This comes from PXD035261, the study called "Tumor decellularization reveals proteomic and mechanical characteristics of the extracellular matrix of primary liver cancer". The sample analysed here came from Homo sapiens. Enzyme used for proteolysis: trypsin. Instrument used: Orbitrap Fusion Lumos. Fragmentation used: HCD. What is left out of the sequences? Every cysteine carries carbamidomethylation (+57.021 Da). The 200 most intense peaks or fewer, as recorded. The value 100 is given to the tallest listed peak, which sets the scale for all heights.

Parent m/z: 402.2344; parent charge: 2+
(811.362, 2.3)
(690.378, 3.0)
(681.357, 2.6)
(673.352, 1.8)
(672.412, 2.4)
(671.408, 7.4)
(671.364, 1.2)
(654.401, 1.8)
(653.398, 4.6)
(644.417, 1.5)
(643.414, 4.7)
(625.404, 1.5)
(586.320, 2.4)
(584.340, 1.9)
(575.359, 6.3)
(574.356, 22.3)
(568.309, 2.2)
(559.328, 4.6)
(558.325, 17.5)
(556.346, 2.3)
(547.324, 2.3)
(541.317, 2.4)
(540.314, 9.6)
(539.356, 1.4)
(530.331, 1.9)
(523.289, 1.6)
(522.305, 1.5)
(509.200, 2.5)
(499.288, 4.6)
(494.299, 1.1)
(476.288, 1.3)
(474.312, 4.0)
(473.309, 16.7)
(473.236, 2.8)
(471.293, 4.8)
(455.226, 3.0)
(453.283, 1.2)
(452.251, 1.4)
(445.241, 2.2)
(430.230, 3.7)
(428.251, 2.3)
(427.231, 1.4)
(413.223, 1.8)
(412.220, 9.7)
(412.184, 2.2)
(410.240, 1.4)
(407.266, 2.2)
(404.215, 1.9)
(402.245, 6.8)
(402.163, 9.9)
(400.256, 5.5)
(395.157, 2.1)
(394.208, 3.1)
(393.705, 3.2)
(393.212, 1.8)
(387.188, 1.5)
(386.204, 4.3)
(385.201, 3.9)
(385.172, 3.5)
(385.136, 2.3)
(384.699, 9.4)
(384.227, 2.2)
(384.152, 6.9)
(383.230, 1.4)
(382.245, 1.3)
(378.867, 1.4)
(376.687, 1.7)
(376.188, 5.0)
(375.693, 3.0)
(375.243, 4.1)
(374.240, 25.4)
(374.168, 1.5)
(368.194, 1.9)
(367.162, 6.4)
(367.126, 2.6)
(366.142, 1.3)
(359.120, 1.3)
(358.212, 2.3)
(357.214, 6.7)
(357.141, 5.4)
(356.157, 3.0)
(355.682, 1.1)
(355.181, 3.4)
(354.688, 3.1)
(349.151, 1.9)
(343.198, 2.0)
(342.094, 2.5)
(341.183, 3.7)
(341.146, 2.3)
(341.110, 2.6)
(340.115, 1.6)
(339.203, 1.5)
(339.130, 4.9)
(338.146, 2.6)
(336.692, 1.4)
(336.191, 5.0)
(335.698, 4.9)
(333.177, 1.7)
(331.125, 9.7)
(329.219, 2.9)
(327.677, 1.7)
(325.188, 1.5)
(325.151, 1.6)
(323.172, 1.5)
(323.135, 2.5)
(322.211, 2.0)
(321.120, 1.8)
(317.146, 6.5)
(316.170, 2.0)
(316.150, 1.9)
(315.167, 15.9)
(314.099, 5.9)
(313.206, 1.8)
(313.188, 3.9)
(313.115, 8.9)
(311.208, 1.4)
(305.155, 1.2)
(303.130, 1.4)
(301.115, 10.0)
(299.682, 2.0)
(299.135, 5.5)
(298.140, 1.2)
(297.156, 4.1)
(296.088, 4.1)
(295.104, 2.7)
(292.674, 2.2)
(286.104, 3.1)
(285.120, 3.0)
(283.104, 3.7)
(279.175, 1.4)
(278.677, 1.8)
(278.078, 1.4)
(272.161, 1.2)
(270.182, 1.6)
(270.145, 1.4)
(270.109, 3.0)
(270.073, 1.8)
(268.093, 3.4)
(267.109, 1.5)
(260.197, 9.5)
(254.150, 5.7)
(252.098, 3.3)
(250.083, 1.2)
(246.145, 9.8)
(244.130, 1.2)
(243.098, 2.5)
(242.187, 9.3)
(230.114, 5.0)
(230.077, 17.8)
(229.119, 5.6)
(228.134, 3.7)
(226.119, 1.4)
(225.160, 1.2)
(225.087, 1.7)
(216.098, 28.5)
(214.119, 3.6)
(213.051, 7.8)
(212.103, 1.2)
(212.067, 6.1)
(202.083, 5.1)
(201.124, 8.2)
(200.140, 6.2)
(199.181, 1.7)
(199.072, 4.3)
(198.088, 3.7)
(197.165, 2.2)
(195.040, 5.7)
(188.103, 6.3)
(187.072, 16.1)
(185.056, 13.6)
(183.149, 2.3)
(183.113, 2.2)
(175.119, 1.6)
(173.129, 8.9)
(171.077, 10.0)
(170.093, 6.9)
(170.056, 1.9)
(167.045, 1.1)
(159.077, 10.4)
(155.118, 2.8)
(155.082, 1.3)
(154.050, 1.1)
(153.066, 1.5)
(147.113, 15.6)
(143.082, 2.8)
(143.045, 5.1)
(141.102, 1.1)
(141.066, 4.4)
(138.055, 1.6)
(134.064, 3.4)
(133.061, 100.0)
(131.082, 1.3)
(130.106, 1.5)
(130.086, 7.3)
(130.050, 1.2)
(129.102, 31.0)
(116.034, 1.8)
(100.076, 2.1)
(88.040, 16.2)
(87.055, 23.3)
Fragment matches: 133.061 y1 +N, 246.145 y2 +L, 333.177 y3 +S, 404.215 y4 +A, 690.378 y7 +KSA, 242.187 b2 +LK, 329.219 b3 +S, 400.256 b4 +A, 471.293 b5 +A, 558.325 b6 +S, 671.408 b7 +L, 116.034 y1-NH3, 228.134 y2-H2O, 229.119 y2-NH3, 315.167 y3-H2O, 316.150 y3-NH3, 386.204 y4-H2O, 387.188 y4-NH3, 673.352 y7-NH3, 225.160 b2-NH3, 311.208 b3-H2O, 382.245 b4-H2O, 383.230 b4-NH3, 453.283 b5-H2O, 540.314 b6-H2O, 653.398 b7-H2O, 530.331 a6, 643.414 a7, 212.103 internal SAA-H2O, 230.114 internal SAA, 254.150 internal ASL-H2O, 272.161 internal ASL, 317.146 internal SAAS, 343.198 internal AASL, 358.212 internal KSAA, 87.055 imm(N), 134.064 y1 isotope, 316.170 y3-H2O isotope, 541.317 b6-H2O isotope, 559.328 b6 isotope, 644.417 a7 isotope, 654.401 b7-H2O isotope, 672.412 b7 isotope
Candidate: LKSAASLN - 99%
Modifications: none
Elemental formula: C34H62N10O12
Calculated mass: 802.4549 Da
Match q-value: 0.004
Organism: Bos taurus